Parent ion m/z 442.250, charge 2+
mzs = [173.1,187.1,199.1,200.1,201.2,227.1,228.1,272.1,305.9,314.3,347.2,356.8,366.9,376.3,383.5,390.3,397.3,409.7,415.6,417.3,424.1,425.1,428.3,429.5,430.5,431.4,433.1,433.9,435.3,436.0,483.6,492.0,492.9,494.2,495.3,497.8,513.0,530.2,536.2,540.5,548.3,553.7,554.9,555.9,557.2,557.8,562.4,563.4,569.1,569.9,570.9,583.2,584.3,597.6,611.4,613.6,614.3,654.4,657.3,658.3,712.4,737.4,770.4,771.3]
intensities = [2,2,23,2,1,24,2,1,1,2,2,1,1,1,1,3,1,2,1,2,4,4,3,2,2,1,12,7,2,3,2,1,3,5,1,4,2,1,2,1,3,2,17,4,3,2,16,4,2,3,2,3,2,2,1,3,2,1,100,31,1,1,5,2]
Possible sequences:
1. LLYFAEK, probability 90%
2. IIYFAEK, probability 10%
Mass alone cannot separate the I and L versions.
Matched intensity: 58%
Backbone bonds with an ion: 3 of 6
Measured neutral mass: 882.485 Da
Ions assigned, taking the likeliest candidate: 199.1 [a2] | 227.1 [b2] | 390.3 [b3] | 433.1 [p-H2O(2+)] | 494.2 [y4] | 495.3 [y4 M+1] | 657.3 [y5] | 658.3 [y5 M+1] | 770.4 [y6] | 771.3 [y6 M+1]

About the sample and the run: Species: Magallana gigas. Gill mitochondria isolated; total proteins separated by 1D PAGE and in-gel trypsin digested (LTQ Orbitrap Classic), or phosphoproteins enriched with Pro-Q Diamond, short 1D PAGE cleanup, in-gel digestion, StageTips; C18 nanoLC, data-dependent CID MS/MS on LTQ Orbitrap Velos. Conditions of this sample: material: gill mitochondria; extract: phosphoprotein-enriched mitochondrial proteins. Protein digestion was performed with trypsin. The fragment scans are low resolution (about ±0.5 m/z).